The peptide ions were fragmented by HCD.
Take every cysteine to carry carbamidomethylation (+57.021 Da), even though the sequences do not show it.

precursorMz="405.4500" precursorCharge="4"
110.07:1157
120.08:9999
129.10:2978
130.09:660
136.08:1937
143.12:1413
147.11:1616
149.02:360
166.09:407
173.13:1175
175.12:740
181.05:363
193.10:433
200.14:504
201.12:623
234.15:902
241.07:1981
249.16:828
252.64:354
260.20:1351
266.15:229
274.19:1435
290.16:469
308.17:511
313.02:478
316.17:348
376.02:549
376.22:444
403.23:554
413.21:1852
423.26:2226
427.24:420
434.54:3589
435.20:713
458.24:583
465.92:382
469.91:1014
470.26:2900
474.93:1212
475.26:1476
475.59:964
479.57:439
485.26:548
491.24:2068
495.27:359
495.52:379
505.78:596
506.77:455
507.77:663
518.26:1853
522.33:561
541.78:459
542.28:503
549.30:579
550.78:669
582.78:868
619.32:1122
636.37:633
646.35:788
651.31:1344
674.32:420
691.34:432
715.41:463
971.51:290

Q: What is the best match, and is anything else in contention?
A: FGIHEEM(+15.99)LKDEVR
Confidence: probable, 90%
Other contenders: none

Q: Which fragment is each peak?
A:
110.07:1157 [Imm-H]
120.08:9999 [Imm-F]
129.10:2978 [n/a]
130.09:660 [n/a]
136.08:1937 [n/a]
143.12:1413 [n/a]
147.11:1616 [n/a]
149.02:360 [n/a]
166.09:407 [n/a]
173.13:1175 [n/a]
175.12:740 [y1+]
181.05:363 [n/a]
193.10:433 [n/a]
200.14:504 [n/a]
201.12:623 [n/a]
234.15:902 [n/a]
241.07:1981 [n/a]
249.16:828 [n/a]
252.64:354 [n/a]
260.20:1351 [n/a]
266.15:229 [n/a]
274.19:1435 [y2+]
290.16:469 [n/a]
308.17:511 [GIH internal]
313.02:478 [n/a]
316.17:348 [n/a]
376.02:549 [n/a]
376.22:444 [n/a]
403.23:554 [y3+]
413.21:1852 [n/a]
423.26:2226 [n/a]
427.24:420 [n/a]
434.54:3589 [y10+++]
435.20:713 [n/a]
458.24:583 [n/a]
465.92:382 [n/a]
469.91:1014 [n/a]
470.26:2900 [n/a]
474.93:1212 [n/a]
475.26:1476 [n/a]
475.59:964 [n/a]
479.57:439 [n/a]
485.26:548 [n/a]
491.24:2068 [y12+++]
495.27:359 [n/a]
495.52:379 [n/a]
505.78:596 [n/a]
506.77:455 [n/a]
507.77:663 [n/a]
518.26:1853 [y4+]
522.33:561 [n/a]
541.78:459 [n/a]
542.28:503 [n/a]
549.30:579 [n/a]
550.78:669 [y9-CH4SO++]
582.78:868 [y9++]
619.32:1122 [n/a]
636.37:633 [n/a]
646.35:788 [y5+]
651.31:1344 [y10++]
674.32:420 [n/a]
691.34:432 [n/a]
715.41:463 [n/a]
971.51:290 [n/a]

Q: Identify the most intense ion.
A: m/z: 120.08 | Ion: Imm-F | Description: the immonium ion of phenylalanine

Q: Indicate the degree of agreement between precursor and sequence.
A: Theory gives m/z 405.4528; the error is then -6.9 ppm.

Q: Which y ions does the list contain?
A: y1, y2, y3, y4, y5, y9, y10 and y12.